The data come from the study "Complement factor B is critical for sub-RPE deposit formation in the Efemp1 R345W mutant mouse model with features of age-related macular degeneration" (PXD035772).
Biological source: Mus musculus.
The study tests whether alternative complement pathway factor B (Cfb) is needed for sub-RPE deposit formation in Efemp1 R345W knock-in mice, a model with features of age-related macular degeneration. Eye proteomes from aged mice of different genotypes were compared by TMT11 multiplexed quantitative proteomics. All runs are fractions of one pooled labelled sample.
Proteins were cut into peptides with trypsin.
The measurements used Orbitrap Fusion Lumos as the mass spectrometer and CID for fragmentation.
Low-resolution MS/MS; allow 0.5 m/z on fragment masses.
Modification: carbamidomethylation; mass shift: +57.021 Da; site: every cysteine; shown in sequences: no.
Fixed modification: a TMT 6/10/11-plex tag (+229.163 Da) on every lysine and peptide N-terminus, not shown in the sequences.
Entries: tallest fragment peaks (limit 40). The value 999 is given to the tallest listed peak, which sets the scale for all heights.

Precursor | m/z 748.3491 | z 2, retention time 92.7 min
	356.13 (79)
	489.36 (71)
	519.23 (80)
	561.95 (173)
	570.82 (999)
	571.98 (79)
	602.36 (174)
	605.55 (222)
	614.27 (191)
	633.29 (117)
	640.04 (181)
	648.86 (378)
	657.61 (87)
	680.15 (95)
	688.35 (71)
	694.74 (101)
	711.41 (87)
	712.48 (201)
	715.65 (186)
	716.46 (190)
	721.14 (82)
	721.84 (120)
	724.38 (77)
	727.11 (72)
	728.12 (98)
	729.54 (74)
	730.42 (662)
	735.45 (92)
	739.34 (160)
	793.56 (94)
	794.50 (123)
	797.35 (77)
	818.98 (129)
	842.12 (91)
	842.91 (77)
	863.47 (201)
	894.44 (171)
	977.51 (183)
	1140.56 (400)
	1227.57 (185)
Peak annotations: y3 = 356.13, y4 = 519.23, y5 = 633.29, b5 = 735.45, p-H2O^2+ = 739.34, b7 = 863.47, b8 = 977.51, b9 = 1140.56, b10 = 1227.57
Possible identities:
1) ALSSM(ox)GANYSSY 0.85
PTMs: oxidation on M5
Chemical formula: C61[13C]4H99N14[15N]O23S
Calculated mass: 1494.6863 Da
Precursor mass error: -1.8 ppm
Share of listed intensity explained: 22%
Neutral mass: 1494.684 Da
Order not shown by the fragments: A1-M5, G6-A7, S11-Y12